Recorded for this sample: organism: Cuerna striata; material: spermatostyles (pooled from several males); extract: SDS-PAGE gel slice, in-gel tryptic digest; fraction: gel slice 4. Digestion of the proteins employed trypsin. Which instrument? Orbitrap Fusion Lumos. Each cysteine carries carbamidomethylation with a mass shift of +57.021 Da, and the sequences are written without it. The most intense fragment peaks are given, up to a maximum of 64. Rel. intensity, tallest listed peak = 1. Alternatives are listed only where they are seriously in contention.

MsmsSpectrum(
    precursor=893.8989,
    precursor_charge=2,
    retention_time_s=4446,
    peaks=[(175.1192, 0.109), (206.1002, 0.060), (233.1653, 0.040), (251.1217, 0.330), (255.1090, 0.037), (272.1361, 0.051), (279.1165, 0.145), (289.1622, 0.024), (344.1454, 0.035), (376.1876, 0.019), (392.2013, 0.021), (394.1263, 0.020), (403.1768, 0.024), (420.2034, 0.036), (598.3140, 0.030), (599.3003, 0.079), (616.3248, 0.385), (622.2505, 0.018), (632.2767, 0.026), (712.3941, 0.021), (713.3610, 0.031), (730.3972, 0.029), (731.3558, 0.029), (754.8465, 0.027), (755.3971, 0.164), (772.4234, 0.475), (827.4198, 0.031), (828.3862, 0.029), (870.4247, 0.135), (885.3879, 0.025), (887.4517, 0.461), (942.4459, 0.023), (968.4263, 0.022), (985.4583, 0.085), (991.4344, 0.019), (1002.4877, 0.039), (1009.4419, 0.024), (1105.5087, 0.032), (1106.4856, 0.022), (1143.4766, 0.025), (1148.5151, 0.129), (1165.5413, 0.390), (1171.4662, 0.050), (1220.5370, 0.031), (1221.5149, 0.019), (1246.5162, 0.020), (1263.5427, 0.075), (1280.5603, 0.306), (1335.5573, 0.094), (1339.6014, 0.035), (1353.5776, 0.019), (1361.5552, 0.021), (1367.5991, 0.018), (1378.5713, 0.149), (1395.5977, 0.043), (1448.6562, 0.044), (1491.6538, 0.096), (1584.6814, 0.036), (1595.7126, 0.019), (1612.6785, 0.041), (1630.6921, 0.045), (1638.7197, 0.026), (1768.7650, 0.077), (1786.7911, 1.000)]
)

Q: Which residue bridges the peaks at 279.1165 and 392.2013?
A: Gap 113.0848: leucine or isoleucine (L/I), residue mass 113.0841.

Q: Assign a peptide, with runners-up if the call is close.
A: MFLDDYDDRPVMNR 99%

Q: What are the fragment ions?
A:
| m/z | ion |
|---|---|
| 175.12 | y1 |
| 251.12 | a2 |
| 272.14 | y2-NH3 |
| 279.12 | b2 |
| 289.16 | y2 |
| 344.15 | LDD internal |
| 376.19 | FLD internal |
| 392.20 | b3 |
| 394.13 | DDY internal |
| 403.18 | y3-NH3 |
| 420.20 | y3 |
| 599.30 | y5-NH3 |
| 616.32 | y5 |
| 622.25 | b5 |
| 632.28 | y10-NH3²⁺ |
| 754.85 | y12²⁺ |
| 755.40 | y6-NH3 |
| 772.42 | y6 |
| 828.39 | y13²⁺ |
| 870.42 | y7-NH3 |
| 885.39 | precursor-NH3²⁺ |
| 887.45 | y7 |
| 985.46 | y8-NH3 |
| 1002.49 | y8 |
| 1143.48 | a9 |
| 1148.52 | y9-NH3 |
| 1165.54 | y9 |
| 1171.47 | b9 |
| 1263.54 | y10-NH3 |
| 1280.56 | y10 |
| 1339.60 | a11 |
| 1367.60 | b11 |
| 1378.57 | y11-NH3 |
| 1395.60 | y11 |
| 1491.65 | y12-NH3 |
| 1584.68 | a13 |
| 1612.68 | b13 |
| 1638.72 | y13-NH3 |
| 1786.79 | precursor |

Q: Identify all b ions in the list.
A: b2, b3, b5, b9, b11 and b13.